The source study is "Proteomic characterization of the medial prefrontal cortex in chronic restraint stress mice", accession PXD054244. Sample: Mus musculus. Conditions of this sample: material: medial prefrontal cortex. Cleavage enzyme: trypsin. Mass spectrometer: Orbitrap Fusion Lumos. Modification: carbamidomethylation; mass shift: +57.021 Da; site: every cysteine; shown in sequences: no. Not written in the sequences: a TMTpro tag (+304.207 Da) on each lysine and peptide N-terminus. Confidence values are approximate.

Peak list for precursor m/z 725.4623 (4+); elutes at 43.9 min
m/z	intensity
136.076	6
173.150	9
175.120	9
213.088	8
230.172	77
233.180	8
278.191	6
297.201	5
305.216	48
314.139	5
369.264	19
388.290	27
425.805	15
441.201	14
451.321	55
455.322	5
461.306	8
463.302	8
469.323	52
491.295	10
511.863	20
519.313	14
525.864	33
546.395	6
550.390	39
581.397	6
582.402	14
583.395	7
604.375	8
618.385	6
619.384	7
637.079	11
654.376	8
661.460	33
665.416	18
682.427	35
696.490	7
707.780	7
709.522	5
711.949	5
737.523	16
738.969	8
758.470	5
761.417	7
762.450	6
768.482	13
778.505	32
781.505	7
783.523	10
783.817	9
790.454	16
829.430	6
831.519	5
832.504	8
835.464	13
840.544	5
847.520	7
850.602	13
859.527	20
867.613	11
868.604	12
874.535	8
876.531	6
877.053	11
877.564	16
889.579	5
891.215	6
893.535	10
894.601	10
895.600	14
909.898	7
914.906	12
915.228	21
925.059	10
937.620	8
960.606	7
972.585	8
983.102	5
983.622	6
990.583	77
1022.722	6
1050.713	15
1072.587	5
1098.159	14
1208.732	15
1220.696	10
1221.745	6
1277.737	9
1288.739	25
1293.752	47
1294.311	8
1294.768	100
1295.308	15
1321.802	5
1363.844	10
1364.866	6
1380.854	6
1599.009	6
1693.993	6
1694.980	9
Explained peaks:
y1: 451.32
y2: 550.39
y3: 665.42
y4: 778.51
y5: 893.54
y6: 990.58
y7(2+): 711.95
y8(2+): 768.48
y10(2+): 876.53
y11(2+): 925.06
b1: 737.52
b1(2+): 369.26
b2: 850.60
b2(2+): 425.81
b3: 937.62
b3(2+): 469.32
b4: 1050.71
b4(2+): 525.86
b7: 1363.84
b7(2+): 682.43
b8(2+): 738.97
b9(3+): 637.08
b11(3+): 707.78
b13(3+): 783.82
y6-18: 972.59
a1: 709.52
a4: 1022.72
int(PDLD): 441.20
int(PTDLK): 859.53
whole tag: 305.22
Top hit: KLSLPTDLKPDLDVK
Est. probability: 99%
Also possible: n/a
Modifications: only the fixed ones | Calculated mass: 2897.7948 Da | Cleavages seen: 13 of 14 | Source protein: Syntaxin-binding protein 5 (Stxbp5, Q8K400) | Location: 758-772 | Observed mass: 2897.820 Da | Order taken from the database: T6-D7